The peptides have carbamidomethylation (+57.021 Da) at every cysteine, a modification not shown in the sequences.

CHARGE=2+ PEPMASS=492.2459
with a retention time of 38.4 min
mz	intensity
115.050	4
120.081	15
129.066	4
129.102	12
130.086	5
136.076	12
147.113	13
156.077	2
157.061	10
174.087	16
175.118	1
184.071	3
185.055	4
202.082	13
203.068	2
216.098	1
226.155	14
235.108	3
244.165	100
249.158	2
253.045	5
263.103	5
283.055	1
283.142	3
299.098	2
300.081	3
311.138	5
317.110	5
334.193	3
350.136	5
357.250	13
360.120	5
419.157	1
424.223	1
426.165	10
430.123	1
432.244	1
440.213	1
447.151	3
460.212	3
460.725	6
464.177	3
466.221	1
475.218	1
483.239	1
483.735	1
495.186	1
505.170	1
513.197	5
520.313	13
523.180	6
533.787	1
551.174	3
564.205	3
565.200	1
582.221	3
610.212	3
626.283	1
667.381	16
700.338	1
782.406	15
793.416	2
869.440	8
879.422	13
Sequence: NSDFYIPK, 0.99
PTMs: none
Chemical formula: C46H66N10O14
Calculated monoisotopic mass: 982.4760 Da
Precursor error: +1.3 ppm
Bond coverage: 7 of 7
Source protein: Low affinity immunoglobulin gamma Fc region receptor III-A (FCGR3A, P08637)
Residues: 154-161
Species: Homo sapiens
Stretches of unproven order: none
Annotated peaks:
- 120.08: imm F
- 129.10: y1-H2O
- 130.09: y1-NH3
- 136.08: imm Y
- 147.11: y1
- 174.09: a2
- 184.07: b2-H2O
- 185.06: b2-NH3
- 202.08: b2
- 203.07: int. SD
- 226.16: y2-H2O
- 235.11: int. DF-CO
- 244.17: y2
- 263.10: int. DF
- 283.14: int. FY-CO
- 299.10: b3-H2O
- 300.08: b3-NH3
- 311.14: int. FY
- 317.11: b3
- 334.19: y5++
- 350.14: int. SDF
- 357.25: y3
- 424.22: int. FYI
- 426.17: int. DFY
- 447.15: b4-NH3
- 464.18: b4
- 483.24: p-H2O++
- 483.74: p-NH3++
- 513.20: int. SDFY
- 520.31: y4
- 610.21: b5-NH3
- 667.38: y5
- 782.41: y6
- 869.44: y7

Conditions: Taxon: Homo sapiens. Fragmentation was done with HCD.